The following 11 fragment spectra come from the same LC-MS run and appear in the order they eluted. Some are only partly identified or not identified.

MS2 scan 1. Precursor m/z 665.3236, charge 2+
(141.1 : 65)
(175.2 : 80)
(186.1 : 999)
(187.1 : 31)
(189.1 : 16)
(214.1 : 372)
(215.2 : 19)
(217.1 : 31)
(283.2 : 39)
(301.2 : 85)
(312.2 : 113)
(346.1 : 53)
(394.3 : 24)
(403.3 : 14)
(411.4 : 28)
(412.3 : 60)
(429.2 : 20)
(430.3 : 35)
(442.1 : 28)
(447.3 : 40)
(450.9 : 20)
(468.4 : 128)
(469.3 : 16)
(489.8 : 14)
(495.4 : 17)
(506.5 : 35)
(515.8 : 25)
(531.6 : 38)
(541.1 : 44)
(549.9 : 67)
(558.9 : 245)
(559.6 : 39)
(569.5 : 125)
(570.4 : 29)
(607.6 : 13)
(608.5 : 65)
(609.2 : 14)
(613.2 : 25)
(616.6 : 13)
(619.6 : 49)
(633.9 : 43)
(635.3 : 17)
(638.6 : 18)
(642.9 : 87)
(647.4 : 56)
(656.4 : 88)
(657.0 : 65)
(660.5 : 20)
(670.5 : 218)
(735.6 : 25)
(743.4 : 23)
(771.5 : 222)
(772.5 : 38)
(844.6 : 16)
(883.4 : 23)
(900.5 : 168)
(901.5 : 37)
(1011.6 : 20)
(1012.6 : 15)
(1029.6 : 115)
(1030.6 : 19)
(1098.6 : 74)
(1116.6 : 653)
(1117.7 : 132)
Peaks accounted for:
ion	m/z
y1 +R	175.2
y5	559.6
b5	569.5
b7 +SD	771.5
y4-NH3	429.2
b5 13C	570.4
b7 13C	772.5
Interpretation: ADREPSDIAEAR
How sure: 35%
Observed mass: 1328.633 Da

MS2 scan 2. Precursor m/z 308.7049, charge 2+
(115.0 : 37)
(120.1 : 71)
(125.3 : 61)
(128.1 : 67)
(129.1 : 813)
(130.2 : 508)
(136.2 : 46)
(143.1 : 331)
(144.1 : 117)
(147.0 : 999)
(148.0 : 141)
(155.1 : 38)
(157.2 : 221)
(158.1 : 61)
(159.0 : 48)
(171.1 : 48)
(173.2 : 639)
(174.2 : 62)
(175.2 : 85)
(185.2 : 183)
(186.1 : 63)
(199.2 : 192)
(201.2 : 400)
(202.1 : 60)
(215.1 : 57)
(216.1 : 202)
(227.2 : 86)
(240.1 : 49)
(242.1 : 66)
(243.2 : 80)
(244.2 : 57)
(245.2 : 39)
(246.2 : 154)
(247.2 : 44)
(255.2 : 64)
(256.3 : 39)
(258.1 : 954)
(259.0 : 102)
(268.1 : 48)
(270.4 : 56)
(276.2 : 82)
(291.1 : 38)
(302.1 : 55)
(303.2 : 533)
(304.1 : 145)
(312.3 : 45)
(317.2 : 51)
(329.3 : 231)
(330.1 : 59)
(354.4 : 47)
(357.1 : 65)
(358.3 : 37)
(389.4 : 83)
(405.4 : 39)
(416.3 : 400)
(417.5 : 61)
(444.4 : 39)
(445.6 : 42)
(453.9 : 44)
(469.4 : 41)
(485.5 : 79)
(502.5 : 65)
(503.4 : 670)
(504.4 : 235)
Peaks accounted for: nothing assigned
Interpretation: no reliable match
Observed mass: 615.395 Da

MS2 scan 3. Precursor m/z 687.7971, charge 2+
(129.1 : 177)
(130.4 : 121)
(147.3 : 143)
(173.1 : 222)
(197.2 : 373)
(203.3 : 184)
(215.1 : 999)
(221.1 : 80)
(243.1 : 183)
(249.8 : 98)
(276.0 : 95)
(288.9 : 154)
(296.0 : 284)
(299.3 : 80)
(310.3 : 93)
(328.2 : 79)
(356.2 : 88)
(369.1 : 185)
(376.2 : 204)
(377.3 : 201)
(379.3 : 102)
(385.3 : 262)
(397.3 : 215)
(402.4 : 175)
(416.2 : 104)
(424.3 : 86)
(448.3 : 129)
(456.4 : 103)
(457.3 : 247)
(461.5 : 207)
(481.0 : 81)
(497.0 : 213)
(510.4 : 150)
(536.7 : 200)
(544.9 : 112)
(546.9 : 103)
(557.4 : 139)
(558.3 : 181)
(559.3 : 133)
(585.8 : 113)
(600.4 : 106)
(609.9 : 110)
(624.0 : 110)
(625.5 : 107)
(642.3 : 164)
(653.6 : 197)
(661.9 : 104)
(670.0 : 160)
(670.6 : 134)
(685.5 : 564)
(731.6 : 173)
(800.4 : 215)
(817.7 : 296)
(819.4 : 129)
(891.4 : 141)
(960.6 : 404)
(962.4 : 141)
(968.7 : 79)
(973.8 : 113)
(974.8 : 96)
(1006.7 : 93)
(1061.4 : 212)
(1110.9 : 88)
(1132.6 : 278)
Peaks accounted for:
ion	m/z
y1 +K	147.3
y2 +Y	310.3
y5 +PDY	685.5
y6 +D	800.4
y7 +C[+57.0215]	960.6
y7++	481.0
y8 +T	1061.4
y9 +A	1132.6
b2 +EI	243.1
y3-NH3	456.4
b4-H2O	397.3
b5-H2O	557.4
a2	215.1
Interpretation: EIATC[+57.0215]DPDYYK
How sure: 95%
Modifications: carbamidomethylation on C5
Formula: C60H87N13O22S
Calculated monoisotopic mass: 1373.5809 Da
Bonds covered: 7 of 10
Source protein: Leucine--tRNA ligase (leuS, A0A2N9AUK5)
Residues: 138-148
Taxon: Methylorubrum extorquens
Observed mass: 1373.580 Da

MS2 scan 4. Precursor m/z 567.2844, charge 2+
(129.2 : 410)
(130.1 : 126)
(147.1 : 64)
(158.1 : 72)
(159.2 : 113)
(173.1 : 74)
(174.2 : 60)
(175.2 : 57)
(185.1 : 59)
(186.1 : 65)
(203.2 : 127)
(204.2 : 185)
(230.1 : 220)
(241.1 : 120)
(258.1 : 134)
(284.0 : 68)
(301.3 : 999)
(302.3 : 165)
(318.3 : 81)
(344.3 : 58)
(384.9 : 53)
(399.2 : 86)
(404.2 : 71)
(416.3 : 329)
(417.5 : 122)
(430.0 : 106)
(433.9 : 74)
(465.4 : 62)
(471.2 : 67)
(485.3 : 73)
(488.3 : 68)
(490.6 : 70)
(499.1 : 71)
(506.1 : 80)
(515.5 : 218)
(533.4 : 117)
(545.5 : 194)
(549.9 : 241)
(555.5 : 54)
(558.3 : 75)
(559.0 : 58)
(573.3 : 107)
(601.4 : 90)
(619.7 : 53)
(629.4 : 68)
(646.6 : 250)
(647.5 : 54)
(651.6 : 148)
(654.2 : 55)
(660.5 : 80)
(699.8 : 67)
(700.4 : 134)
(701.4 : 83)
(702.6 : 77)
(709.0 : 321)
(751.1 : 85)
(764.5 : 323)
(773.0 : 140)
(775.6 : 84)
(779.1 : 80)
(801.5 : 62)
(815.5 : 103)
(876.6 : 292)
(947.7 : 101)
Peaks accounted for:
ion	m/z
y4	404.2
y5 +E	533.4
y6 +I	646.6
y7 +E	775.6
y8 +T	876.6
y9 +A	947.7
b2 +WA	258.1
b4 +TE	488.3
b5 +I	601.4
y1-NH3	158.1
y6-NH3	629.4
a2	230.1
y6 13C	647.5
Interpretation: WATEIETGAR
How sure: 95%
Modifications: none
Formula: C49H76N14O17
Calculated monoisotopic mass: 1132.5513 Da
Bonds covered: 6 of 9
Observed mass: 1132.554 Da

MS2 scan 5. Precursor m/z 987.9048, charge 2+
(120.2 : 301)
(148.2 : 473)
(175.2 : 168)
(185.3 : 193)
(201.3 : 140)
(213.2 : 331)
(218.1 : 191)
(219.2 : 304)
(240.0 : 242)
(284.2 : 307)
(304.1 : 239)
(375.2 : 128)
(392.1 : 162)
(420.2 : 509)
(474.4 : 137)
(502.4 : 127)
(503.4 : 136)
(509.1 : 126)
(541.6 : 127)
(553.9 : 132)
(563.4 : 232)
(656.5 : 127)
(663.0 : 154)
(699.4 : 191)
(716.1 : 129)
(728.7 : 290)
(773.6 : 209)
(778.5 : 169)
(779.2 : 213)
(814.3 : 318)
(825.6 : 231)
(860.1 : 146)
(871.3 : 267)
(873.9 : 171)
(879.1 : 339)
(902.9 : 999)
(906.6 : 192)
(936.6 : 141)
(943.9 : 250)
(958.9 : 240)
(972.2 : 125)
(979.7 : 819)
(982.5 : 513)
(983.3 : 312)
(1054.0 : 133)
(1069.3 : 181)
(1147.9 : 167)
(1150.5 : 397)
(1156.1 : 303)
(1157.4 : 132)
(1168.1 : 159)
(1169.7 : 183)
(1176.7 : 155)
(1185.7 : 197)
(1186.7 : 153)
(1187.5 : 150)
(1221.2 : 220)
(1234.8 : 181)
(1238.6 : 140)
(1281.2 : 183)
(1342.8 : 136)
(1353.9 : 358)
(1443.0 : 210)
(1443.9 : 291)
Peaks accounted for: nothing assigned
Interpretation: none found
Observed mass: 1973.795 Da

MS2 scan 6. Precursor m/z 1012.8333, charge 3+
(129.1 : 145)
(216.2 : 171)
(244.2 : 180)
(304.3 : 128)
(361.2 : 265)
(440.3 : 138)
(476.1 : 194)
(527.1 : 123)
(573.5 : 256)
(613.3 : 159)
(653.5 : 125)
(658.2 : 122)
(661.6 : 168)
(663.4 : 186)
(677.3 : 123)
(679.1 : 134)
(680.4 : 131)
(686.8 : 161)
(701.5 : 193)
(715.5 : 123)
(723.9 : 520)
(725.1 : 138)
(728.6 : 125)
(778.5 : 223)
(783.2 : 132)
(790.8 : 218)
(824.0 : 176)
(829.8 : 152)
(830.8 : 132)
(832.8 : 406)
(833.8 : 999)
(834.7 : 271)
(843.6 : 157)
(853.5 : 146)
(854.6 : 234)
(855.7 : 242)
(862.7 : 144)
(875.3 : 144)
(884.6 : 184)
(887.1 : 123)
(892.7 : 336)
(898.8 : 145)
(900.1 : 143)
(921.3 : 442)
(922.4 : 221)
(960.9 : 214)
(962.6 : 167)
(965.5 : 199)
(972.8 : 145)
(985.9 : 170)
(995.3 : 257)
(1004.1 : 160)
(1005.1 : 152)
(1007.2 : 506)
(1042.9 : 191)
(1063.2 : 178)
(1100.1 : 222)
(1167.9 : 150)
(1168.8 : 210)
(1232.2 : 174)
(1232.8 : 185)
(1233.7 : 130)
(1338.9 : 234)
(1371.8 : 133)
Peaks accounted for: nothing assigned
Interpretation: unassigned
Observed mass: 3035.478 Da

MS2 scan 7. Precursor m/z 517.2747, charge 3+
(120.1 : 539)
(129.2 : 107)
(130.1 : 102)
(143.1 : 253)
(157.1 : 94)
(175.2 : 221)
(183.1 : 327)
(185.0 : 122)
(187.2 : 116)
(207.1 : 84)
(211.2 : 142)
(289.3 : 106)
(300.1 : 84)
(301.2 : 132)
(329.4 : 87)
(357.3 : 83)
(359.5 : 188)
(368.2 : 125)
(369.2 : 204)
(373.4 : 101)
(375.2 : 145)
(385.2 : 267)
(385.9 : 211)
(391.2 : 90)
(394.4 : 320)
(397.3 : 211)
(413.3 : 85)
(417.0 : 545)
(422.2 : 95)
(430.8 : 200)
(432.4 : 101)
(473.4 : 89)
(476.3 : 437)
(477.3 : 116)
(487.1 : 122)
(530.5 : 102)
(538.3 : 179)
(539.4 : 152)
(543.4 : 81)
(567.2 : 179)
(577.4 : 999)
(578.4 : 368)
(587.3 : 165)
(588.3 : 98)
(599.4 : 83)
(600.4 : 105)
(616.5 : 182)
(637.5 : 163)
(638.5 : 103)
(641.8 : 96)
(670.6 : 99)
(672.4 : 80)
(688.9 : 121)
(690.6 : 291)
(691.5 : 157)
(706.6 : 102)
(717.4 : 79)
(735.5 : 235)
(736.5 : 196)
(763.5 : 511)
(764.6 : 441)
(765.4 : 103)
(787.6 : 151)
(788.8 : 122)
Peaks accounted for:
ion	m/z
y1 +R	175.2
y3 +SL	375.2
y4 +T	476.3
y5 +T	577.4
y7 +PL	787.6
y7++	394.4
b6	763.5
b7++ +P	430.8
y3-H2O	357.3
y6-H2O	672.4
imm. F	120.1
y4 13C	477.3
y5 13C	578.4
Interpretation: WREGSFPLTTSLR
How sure: 95%
Modifications: none
Formula: C70H108N20O20
Calculated monoisotopic mass: 1548.8049 Da
Bonds covered: 6 of 12
Observed mass: 1548.802 Da

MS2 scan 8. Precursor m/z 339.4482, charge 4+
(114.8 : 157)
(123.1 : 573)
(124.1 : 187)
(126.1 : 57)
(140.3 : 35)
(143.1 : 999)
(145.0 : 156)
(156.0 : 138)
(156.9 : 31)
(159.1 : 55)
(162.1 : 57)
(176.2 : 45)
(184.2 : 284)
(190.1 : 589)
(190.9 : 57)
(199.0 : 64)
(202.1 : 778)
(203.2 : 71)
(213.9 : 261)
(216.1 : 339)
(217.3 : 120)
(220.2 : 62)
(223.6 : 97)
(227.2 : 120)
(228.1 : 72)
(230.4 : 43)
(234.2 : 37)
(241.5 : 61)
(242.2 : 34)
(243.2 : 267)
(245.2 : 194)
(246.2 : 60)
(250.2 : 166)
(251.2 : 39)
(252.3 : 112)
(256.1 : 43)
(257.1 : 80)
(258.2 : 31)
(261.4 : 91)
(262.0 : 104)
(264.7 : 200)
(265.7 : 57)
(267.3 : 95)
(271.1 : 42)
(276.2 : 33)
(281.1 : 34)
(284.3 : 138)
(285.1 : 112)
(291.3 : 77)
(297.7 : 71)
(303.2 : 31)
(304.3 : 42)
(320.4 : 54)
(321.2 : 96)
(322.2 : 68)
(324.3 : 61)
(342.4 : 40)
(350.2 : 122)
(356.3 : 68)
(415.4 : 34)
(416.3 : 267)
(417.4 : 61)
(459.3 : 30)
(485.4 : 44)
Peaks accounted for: nothing assigned
Interpretation: unidentified
Observed mass: 1353.764 Da

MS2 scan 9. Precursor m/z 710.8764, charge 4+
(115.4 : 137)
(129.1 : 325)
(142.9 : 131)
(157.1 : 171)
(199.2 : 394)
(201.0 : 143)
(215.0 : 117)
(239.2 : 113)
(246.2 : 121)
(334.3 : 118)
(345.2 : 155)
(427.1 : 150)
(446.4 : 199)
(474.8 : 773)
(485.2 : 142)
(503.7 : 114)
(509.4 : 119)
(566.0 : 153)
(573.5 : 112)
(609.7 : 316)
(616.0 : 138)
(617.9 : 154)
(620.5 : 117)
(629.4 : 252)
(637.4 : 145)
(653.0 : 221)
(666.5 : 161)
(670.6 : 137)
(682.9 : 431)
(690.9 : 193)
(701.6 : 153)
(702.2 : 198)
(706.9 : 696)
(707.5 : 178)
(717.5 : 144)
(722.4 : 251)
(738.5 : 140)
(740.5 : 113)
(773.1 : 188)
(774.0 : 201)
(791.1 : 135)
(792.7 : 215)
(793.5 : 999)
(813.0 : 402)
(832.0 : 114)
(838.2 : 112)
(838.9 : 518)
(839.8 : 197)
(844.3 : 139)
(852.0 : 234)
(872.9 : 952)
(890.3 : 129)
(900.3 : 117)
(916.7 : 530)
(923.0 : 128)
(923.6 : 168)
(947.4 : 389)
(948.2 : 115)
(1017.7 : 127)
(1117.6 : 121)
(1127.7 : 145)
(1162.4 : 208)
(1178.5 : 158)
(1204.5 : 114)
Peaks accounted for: nothing assigned
Interpretation: unknown
Observed mass: 2839.476 Da

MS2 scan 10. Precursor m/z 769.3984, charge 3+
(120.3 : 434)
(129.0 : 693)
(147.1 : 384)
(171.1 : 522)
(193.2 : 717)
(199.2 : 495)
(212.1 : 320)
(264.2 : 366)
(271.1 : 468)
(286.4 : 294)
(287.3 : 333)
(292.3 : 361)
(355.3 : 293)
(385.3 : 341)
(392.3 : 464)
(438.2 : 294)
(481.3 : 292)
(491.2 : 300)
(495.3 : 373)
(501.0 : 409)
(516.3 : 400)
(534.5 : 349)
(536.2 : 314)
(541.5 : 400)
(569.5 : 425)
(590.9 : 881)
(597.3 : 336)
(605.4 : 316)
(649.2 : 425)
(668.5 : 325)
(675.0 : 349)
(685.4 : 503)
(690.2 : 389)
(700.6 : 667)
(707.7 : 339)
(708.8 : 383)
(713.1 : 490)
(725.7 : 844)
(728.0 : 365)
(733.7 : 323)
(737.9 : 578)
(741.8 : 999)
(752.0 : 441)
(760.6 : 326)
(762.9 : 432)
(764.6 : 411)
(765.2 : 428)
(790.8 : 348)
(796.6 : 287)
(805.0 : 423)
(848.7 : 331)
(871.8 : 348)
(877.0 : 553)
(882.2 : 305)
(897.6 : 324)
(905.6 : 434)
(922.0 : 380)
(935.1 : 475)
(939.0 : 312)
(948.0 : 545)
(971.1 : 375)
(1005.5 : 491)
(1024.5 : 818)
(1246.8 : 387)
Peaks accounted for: nothing assigned
Interpretation: not identified
Observed mass: 2305.173 Da

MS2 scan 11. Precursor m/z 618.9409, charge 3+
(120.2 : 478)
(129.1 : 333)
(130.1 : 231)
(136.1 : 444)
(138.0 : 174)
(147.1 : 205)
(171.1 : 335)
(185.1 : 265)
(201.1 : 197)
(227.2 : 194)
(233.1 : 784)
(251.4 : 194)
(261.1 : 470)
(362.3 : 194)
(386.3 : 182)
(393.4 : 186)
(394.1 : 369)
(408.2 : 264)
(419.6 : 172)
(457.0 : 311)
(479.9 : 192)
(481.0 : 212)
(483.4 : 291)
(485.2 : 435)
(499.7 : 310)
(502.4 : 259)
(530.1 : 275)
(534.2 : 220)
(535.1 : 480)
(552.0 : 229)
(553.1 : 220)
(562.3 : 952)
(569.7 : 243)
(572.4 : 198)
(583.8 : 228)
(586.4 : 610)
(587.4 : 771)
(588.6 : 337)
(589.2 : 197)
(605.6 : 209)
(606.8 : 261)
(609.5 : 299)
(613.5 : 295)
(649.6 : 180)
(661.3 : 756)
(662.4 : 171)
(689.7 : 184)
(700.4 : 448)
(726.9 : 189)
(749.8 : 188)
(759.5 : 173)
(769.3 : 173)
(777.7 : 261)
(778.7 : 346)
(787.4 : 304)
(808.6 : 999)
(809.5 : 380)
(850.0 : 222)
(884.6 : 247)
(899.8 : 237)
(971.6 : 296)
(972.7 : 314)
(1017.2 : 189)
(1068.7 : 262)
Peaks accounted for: nothing assigned
Interpretation: no peptide assigned
Observed mass: 1853.801 Da

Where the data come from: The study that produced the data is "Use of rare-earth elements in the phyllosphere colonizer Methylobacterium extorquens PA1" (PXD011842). Sampled organism(s): Methylorubrum extorquens PA1. Experimental condition: strain: PA1; material: bacterial cells. The protease here was trypsin. Fragmentation: HCD; instrument: Orbitrap Fusion. Fragment masses are of low resolution, good to about 0.5 m/z.